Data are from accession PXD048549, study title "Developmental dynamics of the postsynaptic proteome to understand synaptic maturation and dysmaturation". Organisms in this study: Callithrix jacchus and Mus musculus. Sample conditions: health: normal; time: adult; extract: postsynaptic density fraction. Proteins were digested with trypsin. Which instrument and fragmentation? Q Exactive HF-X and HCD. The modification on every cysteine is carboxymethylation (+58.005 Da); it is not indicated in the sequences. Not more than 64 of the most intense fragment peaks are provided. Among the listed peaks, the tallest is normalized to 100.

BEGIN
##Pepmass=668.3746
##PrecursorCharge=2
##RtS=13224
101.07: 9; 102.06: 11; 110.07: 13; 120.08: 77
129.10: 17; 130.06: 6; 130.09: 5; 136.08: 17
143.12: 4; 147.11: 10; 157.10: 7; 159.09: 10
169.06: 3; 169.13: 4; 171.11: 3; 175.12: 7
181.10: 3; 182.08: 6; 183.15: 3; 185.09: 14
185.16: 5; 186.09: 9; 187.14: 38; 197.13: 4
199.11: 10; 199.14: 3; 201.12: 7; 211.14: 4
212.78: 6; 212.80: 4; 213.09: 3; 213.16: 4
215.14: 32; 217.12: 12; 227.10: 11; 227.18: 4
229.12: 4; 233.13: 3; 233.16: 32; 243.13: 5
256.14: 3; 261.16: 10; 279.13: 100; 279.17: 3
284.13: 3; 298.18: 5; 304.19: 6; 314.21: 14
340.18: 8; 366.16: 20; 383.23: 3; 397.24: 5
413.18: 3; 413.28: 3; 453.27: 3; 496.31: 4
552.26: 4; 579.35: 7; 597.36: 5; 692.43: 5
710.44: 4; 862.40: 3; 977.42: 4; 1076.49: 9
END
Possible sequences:
  TIVVTTILESPY (confidence 0.99)
Modified residues: none | Molecular formula: C62H102N12O20 | Mass error: +1.0 ppm | Bonds covered: 6 of 11 | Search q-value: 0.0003 | Precursor neutral mass: 1334.735 Da | Residues the ladder does not order: T1-I2, T5-E9
Assignments: 279.13 (y2); 187.14 (a2); 215.14 (b2); 366.16 (y3); 136.08 (imm Y); 314.21 (b3); 102.06 (imm E); 182.08 (y1); 597.36 (b6-H2O); 710.44 (b7-H2O); 496.31 (b5-H2O); 197.13 (b2-H2O); 413.28 (b4)